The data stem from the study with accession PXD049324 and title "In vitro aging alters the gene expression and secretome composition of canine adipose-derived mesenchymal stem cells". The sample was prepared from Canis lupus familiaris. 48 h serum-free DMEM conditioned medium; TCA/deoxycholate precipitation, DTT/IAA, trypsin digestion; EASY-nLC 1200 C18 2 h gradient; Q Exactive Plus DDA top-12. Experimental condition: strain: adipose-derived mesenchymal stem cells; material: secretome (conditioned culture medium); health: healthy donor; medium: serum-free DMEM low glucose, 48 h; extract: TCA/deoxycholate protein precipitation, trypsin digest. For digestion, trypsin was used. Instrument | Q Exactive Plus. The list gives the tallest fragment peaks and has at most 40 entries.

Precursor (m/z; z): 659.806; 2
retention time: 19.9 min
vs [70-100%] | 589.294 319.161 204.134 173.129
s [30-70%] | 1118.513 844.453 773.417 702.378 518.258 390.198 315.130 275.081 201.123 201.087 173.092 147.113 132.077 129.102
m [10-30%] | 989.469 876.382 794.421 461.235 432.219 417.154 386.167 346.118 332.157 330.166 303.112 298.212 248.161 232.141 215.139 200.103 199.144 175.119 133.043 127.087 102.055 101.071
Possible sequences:
1) AENC(cam)AALAGAAN(deam)GK (confidence 99%)
Formula: C52H87N17O21S | Monoisotopic mass: 1317.5983 Da | Matched intensity: 65% | Bonds covered: 12 of 13 | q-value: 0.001
Explained peaks: 147.113: y1; 204.134: y2; 319.161: y3; 390.198: y4; 461.235: y5; 518.258: y6; 589.294: y7; 702.378: y8; 773.417: y9; 844.453: y10; 201.087: b2; 315.130: b3; 129.102: y1-H2O; 173.092: a2; 200.103: internal-AGA; 275.081: internal-NC(cam); 303.112: internal-C(cam)AA; 346.118: internal-NC(cam)A; 417.154: internal-NC(cam)AA; 102.055: immonium E; 133.043: immonium C(cam)